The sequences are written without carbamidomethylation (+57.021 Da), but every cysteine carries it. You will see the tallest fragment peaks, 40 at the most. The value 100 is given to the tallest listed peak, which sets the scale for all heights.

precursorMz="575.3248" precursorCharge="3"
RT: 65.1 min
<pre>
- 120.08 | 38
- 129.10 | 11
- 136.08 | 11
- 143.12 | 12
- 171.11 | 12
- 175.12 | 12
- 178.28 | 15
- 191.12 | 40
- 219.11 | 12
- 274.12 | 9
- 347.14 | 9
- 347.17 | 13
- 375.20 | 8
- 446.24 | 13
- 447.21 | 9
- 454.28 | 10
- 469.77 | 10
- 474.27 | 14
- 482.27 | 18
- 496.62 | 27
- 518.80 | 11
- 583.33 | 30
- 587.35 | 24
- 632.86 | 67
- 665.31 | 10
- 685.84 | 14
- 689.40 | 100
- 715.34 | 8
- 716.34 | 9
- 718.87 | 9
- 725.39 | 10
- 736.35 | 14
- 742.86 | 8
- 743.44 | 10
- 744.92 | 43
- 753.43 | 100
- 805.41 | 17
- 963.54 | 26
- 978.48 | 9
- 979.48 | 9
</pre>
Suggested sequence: AFQLVEEIRNHVLR (99%)
Molecular formula: C77H126N24O21; Error: -0.2 ppm; Matched intensity: 57%; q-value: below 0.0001; Source protein: Sterol regulatory element-binding protein cleavage-activating protein (SCAP, Q12770); Precursor neutral mass: 1722.953 Da; Order taken from the database: A1-F2, I8-L13
Explained peaks:
imm. F 120.08
y1 175.12
a2 191.12
b2 219.11
b3 347.17
y7^2+ 454.28
y8^2+ 518.80
y9^2+ 583.33
y10^2+ 632.86
y11^2+ 689.40
y12-NH3^2+ 744.92
y12^2+ 753.43

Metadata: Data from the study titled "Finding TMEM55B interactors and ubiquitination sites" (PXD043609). The sample originates from Homo sapiens. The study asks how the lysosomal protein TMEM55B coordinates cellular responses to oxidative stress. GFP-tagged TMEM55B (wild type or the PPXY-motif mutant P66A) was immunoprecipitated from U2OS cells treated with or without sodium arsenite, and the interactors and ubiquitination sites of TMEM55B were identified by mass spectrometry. Recorded for this sample: strain: U2OS; material: cells; genotype: overexpression of TMEM55B-GFP; extract: GFP immunoprecipitation, gel bands. Peptides were generated by digestion with trypsin. Fragmentation: HCD; instrument: Orbitrap Fusion Lumos.